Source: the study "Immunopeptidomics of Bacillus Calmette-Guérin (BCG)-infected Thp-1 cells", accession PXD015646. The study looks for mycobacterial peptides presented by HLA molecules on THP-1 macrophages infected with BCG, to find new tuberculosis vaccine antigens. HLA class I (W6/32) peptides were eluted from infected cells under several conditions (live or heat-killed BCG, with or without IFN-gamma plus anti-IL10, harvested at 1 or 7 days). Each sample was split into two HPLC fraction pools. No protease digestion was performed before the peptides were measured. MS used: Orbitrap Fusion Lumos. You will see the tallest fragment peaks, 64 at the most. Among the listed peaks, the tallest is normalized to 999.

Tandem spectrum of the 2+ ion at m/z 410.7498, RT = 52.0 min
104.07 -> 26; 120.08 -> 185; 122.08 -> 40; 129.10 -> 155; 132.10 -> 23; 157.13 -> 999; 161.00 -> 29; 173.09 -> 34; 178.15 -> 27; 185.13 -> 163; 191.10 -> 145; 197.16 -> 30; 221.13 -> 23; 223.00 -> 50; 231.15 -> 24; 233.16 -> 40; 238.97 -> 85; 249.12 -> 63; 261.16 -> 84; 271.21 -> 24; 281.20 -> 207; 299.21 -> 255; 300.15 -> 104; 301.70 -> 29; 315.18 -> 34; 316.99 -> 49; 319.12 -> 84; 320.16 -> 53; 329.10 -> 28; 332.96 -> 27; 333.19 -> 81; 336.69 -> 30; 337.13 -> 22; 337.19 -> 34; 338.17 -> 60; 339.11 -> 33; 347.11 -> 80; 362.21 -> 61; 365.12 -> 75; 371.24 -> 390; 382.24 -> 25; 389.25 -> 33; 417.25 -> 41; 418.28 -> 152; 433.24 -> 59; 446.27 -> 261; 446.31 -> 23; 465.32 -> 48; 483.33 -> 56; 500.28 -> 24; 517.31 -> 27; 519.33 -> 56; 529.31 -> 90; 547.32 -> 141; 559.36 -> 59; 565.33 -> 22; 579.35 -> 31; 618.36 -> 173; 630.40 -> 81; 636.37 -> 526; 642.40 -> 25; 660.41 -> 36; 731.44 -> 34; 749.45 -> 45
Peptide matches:
- ALGKIFTA: almost certain, 99%
PTMs: none
Chemical formula: C39H65N9O10
Mass error: -0.5 ppm
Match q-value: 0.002
Source protein: Fucose-1-phosphate guanylyltransferase (FPGT, O14772)
Residues: 139-146
Measured neutral mass: 819.485 Da
Order not fixed by the main ion series: K4-I5
Explained peaks:
191.10: y2
338.17: y3
579.35: y5
636.37: y6
749.45: y7
185.13: b2
483.33: b5
630.40: b6
731.44: b7
173.09: y2-H2O
320.16: y3-H2O
433.24: y4-H2O
618.36: y6-H2O
465.32: b5-H2O
233.16: b5-H2O++
157.13: a2
221.13: internal FT-CO
249.12: internal FT
261.16: internal IF
299.21: internal LGK
362.21: internal IFT
389.25: internal KIF
446.27: internal GKIF
120.08: immonium F